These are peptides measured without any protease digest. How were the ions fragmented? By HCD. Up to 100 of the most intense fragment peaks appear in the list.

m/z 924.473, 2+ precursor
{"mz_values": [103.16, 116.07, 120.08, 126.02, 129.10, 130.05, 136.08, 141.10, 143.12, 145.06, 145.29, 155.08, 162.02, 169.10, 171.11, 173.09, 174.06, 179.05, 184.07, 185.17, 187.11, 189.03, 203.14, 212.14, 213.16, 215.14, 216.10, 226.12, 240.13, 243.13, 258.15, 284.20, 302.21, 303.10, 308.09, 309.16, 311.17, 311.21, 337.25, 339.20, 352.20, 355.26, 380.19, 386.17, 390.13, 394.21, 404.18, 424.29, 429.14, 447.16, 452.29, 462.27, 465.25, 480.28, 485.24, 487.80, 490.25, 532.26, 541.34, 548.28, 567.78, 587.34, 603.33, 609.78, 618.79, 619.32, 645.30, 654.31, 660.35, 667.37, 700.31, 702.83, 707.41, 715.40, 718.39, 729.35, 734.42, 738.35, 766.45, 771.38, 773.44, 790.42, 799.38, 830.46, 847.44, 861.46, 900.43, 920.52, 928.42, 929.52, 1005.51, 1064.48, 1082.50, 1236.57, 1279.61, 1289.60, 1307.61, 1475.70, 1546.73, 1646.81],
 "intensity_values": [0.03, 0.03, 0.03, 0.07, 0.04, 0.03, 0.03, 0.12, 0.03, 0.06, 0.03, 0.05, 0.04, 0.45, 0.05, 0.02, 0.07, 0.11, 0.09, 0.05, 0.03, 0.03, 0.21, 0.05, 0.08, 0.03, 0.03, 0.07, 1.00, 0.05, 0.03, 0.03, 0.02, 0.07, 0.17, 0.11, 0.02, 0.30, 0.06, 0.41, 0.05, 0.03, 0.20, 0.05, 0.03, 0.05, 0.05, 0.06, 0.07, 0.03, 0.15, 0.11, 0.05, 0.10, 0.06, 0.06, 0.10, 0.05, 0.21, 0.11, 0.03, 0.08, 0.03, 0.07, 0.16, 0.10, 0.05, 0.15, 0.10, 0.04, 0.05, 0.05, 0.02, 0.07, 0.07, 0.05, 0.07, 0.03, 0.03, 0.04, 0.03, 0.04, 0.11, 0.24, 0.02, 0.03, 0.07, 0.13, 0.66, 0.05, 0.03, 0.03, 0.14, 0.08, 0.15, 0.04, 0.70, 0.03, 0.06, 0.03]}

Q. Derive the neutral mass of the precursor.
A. Result 1846.931 Da; calc: (m/z − 1.00728) × 2.

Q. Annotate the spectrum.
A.
240.13	int(APA)
1307.61	b13
928.42	b8
339.20	int(PAAV)
541.34	y6
203.14	y2
380.19	int(PGPGA)
618.79	b12++
1279.61	a13
654.31	b13++
452.29	int(PAAVL)
1082.50	b10
920.52	y11
309.16	int(PGPG)
799.38	b7
1236.57	b12
429.14	b4-H2O
900.43	a8
226.12	int(PGA)
174.06	b1
303.10	b2
609.78	b12-H2O++
1546.73	b16
700.31	b6
729.35	b15-H2O++
465.25	int(PGAPAA)
702.83	b14++
394.21	int(PGAPA)
645.30	b13-H2O++
771.38	a7
1289.60	b13-H2O
390.13	b3
738.35	b15++
284.20	y3-H2O
447.16	b4
1064.48	b10-H2O
766.45	y9
1475.70	b15
302.21	y3
311.17	int(APAA)

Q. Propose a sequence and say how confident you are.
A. (+42.01)-MESGPRVEPGPGAPAAVLA (confident)

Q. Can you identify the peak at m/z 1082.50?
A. The peak at m/z 1082.50 is b10: the first 10 residues (MESGPRVEPG), charge 1+.

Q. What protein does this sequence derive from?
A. MAP7 domain-containing protein 1 (Map7d1, A2AJI0), residues 1 to 19.

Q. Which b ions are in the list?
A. b1, b2, b3, b4, b6, b7, b8, b10, b12, b13, b14, b15 and b16.